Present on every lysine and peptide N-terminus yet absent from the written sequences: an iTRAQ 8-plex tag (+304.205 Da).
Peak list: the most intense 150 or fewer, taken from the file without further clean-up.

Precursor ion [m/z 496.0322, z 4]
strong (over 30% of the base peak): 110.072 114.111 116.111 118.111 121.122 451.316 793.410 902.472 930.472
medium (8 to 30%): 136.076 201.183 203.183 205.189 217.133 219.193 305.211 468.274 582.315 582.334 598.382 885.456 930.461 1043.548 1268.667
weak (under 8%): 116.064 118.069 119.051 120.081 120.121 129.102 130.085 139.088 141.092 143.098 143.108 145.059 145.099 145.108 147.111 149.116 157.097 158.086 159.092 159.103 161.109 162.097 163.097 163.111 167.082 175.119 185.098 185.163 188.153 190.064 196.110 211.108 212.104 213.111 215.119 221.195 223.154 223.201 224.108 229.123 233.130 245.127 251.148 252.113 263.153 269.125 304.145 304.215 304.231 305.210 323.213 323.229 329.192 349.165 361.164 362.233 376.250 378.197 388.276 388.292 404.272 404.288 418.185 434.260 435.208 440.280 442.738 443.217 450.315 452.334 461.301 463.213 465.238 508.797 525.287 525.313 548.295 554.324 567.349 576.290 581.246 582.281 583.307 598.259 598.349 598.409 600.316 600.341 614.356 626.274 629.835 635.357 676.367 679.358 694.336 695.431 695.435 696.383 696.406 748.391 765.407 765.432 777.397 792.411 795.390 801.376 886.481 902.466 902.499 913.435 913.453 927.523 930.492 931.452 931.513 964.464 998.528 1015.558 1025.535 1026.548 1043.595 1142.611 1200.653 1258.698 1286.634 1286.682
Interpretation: YGGPNHIVGSPFK
Match confidence: secure, 99%
Calculated mass: 1980.1043 Da | Cleavages seen: 10 of 12 | Protein match: Calponin-homology (CH) domain-containing protein (FLNB, A0ABI7YC43) | Order not fixed by the main ion series: P4-N5
Marked peaks:
110.072: imm H
114.111: tag reporter
116.111: tag reporter
118.111: tag reporter
120.121: tag reporter
121.122: tag reporter
129.102: VG-CO internal
136.076: imm Y
145.059: GS internal
157.097: VG internal
212.104: PN internal
217.133: PF-CO internal
223.154: HI-CO internal
245.127: PF internal
251.148: HI internal
269.125: GPN internal
305.211: tag ion
440.280: a(1)
451.316: y(1)
468.274: b(1)
554.324: a(3)
582.315: b(3)
598.382: y(2)
600.316: b(9)²⁺
695.435: y(3)
765.432: y(4)-NH3
793.410: b(5)
902.472: a(6)
913.453: b(6)-NH3
930.472: b(6)
1015.558: a(7)
1025.535: b(7)-H2O
1043.548: b(7)
1142.611: b(8)
1268.667: b(10)-H2O
1286.682: b(10)

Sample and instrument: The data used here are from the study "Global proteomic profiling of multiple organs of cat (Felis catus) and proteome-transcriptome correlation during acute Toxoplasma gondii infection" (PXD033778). The sample comes from Felis catus. The sample: time: 7 days post-infection. The proteins underwent trypsin digestion. Source instrument: TripleTOF 5600.